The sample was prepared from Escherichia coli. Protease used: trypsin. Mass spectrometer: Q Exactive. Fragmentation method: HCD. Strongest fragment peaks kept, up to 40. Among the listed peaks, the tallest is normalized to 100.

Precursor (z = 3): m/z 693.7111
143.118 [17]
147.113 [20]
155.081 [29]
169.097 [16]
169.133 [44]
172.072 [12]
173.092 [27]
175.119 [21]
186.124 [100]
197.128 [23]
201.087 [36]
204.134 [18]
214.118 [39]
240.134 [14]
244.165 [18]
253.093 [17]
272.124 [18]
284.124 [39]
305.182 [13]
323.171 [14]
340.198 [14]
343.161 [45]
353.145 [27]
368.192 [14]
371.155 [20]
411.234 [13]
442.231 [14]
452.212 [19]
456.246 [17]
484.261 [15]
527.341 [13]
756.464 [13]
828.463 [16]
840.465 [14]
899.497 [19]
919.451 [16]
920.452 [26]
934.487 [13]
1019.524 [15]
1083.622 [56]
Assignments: y1 at 147.113, y2 at 244.165, y7 at 756.464, y10 at 1083.622, b2 at 214.118, b3 at 343.161, b4 at 456.246, a2 at 186.124, int PGE at 284.124, int PGES at 371.155, int PMVGV at 484.261
Best match: (cam)-GVELAPGESVPMVGVVEKPK
Match probability: 40%
Observed mass: 2078.111 Da